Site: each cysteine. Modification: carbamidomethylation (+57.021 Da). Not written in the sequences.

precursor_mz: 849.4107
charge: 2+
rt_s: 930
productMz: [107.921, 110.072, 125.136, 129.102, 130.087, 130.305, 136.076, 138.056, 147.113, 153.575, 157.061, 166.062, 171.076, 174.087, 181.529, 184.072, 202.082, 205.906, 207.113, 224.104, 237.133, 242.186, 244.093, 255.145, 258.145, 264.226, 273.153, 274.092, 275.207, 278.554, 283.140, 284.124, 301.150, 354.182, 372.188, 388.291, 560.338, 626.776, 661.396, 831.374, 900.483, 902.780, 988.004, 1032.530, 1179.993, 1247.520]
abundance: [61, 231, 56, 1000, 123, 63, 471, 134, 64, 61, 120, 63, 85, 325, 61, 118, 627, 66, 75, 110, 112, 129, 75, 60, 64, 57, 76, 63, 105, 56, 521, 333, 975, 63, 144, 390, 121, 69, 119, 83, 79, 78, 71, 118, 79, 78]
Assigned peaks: 147.113 (y1); 275.207 (y2); 388.291 (y3); 560.338 (y5); 1032.530 (y9); 202.082 (b2); 301.150 (b3); 372.188 (b4); 129.102 (y1-H2O); 130.087 (y1-NH3); 900.483 (y8-NH3); 184.072 (b2-H2O); 283.140 (b3-H2O); 284.124 (b3-NH3); 174.087 (a2); 273.153 (a3); 242.186 (internal LK); 244.093 (internal DQ); 258.145 (internal SVA); 136.076 (imm(Y))
Interpretation: NSVAYMDQQTGN[+0.9840]LKK (confidence 0.99)
Molecular formula: C71H116N20O26S | Calculated mass: 1696.8090 Da | Mass error: -1.3 ppm | Share of listed intensity explained: 73% | Backbone bonds with an ion: 8 of 14

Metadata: Sample source (organism): Homo sapiens. The sample: material: cell culture supernatant; extract: secreted protein fraction; treatment: interleukin 1-beta; method: data-dependent LC-MS/MS, Q Exactive, label-free. The protease used was trypsin. For these spectra the fragmentation method was HCD.